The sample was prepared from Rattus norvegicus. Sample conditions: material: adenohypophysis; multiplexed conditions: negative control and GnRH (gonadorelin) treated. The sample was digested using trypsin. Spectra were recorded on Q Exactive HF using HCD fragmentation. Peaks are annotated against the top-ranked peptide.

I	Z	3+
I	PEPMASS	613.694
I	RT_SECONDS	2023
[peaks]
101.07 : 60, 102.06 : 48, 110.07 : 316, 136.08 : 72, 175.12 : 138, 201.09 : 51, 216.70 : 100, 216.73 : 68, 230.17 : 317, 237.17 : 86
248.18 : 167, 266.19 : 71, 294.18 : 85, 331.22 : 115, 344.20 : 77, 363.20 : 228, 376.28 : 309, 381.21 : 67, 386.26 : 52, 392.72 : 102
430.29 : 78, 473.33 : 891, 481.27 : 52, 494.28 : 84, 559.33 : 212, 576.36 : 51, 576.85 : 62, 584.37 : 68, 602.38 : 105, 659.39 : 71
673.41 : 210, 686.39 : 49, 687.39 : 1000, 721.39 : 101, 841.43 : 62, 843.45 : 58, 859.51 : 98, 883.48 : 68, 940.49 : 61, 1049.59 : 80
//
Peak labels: 101.07: imm(Q), 102.06: imm(E), 201.09: internal AE, 230.17: tag ion, 237.17: y2++, 294.18: internal PPV, 331.22: b1, 376.28: y1, 381.21: internal PPVS, 430.29: b2, 473.33: y2, 559.33: b3, 576.85: y9++, 602.38: y3, 659.39: a4, 673.41: y4, 687.39: b4, 859.51: y6, 1049.59: b8-H2O
Match: [TMT6plex]-TVEQPPVSVAEPK[TMT6plex]
Probability: 0.99
Modified residues: a TMT 6/10/11-plex tag on the N-terminus and a TMT 6/10/11-plex tag on K13 | Monoisotopic mass: 1838.0555 Da | Intensity explained: 66% | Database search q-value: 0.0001 | From protein: DNA polymerase delta subunit 3 (Pold3, A0A8I6G366) | Protein positions: 355-367 | Neutral mass: 1838.060 Da